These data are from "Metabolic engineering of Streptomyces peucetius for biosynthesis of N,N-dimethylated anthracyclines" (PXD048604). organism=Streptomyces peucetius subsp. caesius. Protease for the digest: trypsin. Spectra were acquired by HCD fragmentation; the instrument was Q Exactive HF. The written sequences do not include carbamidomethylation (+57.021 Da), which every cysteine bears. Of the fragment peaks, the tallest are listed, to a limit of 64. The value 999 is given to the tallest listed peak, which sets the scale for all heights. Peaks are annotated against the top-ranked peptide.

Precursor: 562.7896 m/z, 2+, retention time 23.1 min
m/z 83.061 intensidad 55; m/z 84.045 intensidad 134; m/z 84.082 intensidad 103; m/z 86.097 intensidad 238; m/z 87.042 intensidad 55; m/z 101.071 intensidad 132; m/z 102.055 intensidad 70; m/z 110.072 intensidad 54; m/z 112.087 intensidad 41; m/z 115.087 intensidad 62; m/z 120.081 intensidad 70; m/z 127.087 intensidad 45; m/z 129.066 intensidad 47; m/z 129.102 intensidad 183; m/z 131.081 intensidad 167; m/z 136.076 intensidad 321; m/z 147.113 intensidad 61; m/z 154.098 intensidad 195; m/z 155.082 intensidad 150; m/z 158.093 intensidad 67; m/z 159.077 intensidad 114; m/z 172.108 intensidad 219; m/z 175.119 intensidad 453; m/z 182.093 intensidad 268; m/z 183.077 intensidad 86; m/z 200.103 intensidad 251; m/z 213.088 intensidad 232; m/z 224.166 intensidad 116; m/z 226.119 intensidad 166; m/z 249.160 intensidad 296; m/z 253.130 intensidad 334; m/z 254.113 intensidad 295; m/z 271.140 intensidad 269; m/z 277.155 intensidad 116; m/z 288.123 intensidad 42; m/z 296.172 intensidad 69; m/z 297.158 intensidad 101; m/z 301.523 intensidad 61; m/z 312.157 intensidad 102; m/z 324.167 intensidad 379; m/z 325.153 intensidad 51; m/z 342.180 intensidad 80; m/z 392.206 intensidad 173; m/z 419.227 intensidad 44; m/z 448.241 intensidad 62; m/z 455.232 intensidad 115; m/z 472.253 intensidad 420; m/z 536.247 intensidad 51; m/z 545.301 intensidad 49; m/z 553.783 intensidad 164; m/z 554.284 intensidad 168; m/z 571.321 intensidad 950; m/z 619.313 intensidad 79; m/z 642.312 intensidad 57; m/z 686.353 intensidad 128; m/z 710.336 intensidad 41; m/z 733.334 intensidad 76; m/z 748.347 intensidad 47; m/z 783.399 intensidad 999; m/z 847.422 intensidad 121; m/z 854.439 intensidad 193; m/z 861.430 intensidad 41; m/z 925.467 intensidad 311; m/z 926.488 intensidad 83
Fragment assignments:
- 175.119: y1
- 472.253: y4
- 571.321: y5
- 686.353: y6
- 783.399: y7
- 392.206: y7++
- 854.439: y8
- 925.467: y9
- 200.103: b2
- 271.140: b3
- 342.180: b4
- 158.093: y1-NH3
- 455.232: y4-NH3
- 277.155: y5-H2O++
- 182.093: b2-H2O
- 183.077: b2-NH3
- 253.130: b3-H2O
- 254.113: b3-NH3
- 324.167: b4-H2O
- 325.153: b4-NH3
- 536.247: b6-H2O
- 101.071: a1
- 172.108: a2
- 553.783: prec-H2O++
- 554.284: prec-NH3++
- 213.088: int PD
- 312.157: int PDV
- 84.045: imm. E-H2O
- 102.055: imm. E
- 112.087: imm. R-NH3
Proposed sequence: QAAAPDVPAER
Chance of being right: 0.99
Calculated monoisotopic mass: 1123.5622 Da; Precursor error: +2.2 ppm; Share of listed intensity explained: 68%; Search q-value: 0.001; Protein: Malate dehydrogenase (mdh, A0ABY6IAB7); Location: 142-152; Taxon: Streptomyces peucetius; Order taken from the database: Q1-A2, P8-E10